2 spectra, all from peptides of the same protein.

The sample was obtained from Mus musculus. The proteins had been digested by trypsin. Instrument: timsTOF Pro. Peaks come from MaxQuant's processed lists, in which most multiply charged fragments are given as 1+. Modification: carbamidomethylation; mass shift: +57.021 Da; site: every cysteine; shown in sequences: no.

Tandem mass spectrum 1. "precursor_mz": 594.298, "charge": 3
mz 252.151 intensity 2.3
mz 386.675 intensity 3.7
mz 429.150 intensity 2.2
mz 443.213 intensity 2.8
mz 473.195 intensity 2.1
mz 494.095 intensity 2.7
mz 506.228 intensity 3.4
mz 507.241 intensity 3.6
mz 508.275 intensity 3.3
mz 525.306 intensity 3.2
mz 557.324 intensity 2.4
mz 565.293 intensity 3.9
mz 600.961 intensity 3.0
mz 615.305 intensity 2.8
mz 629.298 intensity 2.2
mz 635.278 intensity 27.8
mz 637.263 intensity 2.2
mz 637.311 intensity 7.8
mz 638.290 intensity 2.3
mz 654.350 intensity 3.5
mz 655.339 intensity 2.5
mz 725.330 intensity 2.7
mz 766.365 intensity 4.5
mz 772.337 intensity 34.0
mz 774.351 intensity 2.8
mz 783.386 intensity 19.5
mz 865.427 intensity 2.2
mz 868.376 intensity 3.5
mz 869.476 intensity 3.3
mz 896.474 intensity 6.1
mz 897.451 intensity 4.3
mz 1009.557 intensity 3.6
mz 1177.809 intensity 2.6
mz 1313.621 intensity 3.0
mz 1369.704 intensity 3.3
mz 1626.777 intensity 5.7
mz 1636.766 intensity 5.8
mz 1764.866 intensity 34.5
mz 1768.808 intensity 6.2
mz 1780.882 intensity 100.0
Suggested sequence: [+26.0157]-KQELEEILHEMEAR
Reliability: fairly confident
Peak labels: p at 1780.882 | y6 at 772.337 | y5 at 635.278 | b6 at 783.386 | b5-NH3 at 637.311 | b7 at 896.474 | y13 at 1626.777 | b6-NH3 at 766.365 | b9-NH3^2+ at 565.293 | y6^2+ at 386.675 | b8 at 1009.557 | b5 at 654.350 | y11 at 1369.704 | b4-NH3 at 508.275 | b4 at 525.306 | y7^2+ at 443.213

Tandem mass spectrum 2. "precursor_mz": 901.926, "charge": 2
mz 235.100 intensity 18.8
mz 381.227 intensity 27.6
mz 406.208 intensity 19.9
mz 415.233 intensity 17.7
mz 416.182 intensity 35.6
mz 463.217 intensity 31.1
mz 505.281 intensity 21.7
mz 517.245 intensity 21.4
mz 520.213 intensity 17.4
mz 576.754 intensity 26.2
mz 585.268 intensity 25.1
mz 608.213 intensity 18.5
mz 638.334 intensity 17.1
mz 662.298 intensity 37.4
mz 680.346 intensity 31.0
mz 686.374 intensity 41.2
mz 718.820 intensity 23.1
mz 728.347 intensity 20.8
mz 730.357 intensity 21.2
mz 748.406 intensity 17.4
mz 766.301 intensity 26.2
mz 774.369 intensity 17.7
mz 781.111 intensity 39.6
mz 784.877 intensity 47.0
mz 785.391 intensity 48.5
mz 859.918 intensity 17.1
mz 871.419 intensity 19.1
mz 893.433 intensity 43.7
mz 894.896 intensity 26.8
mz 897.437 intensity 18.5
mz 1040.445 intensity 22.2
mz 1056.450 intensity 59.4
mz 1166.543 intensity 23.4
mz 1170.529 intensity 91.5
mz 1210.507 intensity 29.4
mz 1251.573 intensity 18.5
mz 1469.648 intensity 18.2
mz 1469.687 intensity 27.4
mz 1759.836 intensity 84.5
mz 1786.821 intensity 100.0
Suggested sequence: SFVEK[+43.0058]LCSEQGNHPK
Reliability: fairly confident
Peak labels: y9 at 1056.450 | y13^2+ at 784.877 | y11-NH3^2+ at 662.298 | b4 at 463.217 | y6 at 680.346 | y3 at 381.227 | y12 at 1469.687 | y10-NH3^2+ at 576.754 | y10^2+ at 585.268 | b10 at 1251.573 | y9-NH3^2+ at 520.213

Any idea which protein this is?
Myosin-11 (Myh11, O08638).